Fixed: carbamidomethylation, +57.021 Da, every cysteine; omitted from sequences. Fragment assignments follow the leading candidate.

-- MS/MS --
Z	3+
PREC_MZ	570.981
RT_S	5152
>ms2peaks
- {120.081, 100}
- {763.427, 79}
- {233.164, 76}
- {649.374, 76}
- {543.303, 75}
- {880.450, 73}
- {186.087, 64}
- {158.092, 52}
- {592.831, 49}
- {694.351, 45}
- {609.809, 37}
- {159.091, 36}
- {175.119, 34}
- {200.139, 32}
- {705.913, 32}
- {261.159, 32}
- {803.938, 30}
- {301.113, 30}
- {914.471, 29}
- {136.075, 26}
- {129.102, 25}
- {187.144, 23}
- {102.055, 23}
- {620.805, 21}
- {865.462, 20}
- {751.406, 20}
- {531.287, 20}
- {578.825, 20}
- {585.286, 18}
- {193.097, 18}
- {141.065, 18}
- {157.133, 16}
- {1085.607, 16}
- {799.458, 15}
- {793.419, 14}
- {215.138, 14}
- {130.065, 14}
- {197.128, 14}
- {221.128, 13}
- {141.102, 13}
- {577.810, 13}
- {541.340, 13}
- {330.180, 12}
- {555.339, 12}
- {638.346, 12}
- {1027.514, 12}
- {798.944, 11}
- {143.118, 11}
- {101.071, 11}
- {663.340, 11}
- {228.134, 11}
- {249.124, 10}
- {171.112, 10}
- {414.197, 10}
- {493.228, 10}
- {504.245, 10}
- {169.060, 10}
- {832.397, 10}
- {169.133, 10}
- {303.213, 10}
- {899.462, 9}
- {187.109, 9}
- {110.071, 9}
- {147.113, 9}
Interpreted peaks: y1 +R (175.119); y10 2+ (543.303); y11 2+ +V (592.831); y12 2+ +L (649.374); y13 2+ +I (705.913); y14 2+ +D (763.427); y15 2+ +A (798.944); b2 +NA (186.087); b3 +D (301.113); b4 +I (414.197); b2-NH3 (169.060); a2 (158.092); int(AVG) (228.134); imm E (102.055)
Top candidate: NADILVAAVGRPEMVR (confidence 90%)
Modifications: none | Calculated monoisotopic mass: 1709.9247 Da | Bonds covered: 7 of 15

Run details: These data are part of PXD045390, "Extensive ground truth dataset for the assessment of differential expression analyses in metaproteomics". The digest was prepared with trypsin. The measurements used Orbitrap Exploris 480 as the mass spectrometer and HCD for fragmentation.